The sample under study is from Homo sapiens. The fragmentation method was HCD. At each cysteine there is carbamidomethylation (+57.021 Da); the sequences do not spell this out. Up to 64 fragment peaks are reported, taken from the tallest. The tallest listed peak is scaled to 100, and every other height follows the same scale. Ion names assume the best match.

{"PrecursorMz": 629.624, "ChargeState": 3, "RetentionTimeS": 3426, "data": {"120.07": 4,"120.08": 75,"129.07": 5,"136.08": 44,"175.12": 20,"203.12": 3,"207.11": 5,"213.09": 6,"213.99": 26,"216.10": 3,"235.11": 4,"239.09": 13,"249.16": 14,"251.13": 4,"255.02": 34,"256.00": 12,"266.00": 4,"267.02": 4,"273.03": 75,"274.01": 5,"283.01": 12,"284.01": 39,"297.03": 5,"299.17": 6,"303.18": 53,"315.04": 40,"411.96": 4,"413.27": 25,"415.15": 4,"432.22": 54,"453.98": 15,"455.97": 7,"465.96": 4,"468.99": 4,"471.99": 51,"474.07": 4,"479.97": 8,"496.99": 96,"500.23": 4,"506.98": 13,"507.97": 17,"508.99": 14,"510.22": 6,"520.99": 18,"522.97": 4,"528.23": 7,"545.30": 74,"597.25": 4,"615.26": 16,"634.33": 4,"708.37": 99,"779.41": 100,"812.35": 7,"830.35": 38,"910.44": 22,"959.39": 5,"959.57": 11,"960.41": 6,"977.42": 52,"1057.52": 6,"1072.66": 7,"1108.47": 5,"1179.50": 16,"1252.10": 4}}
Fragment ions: 120.08 -> imm(F), 136.08 -> imm(Y), 175.12 -> y1, 207.11 -> int AY-CO, 213.09 -> b2, 216.10 -> int SQ, 235.11 -> int AY, 303.18 -> y2, 415.15 -> b4, 432.22 -> y3, 500.23 -> a5, 510.22 -> b5-H2O, 528.23 -> b5, 545.30 -> y4, 597.25 -> b6-H2O, 615.26 -> b6, 708.37 -> y5, 779.41 -> y6, 812.35 -> b8-H2O, 830.35 -> b8, 910.44 -> y7, 977.42 -> b9, 1057.52 -> y8, 1179.50 -> b11
Best hit: DPDSLSSQFMAYIEQR
Estimated confidence: near certain, 99%
Modifications: none; Monoisotopic mass: 1885.8516 Da; Matched intensity: 53%; Cleavages seen: 12 of 15; Protein match: DISP complex protein LRCH3 (LRCH3, Q96II8); Protein positions: 397-412; Protein's organism: Homo sapiens; Measured neutral mass: 1885.850 Da; Order not fixed by the main ion series: D1-P2, D3-S4, S7-Q8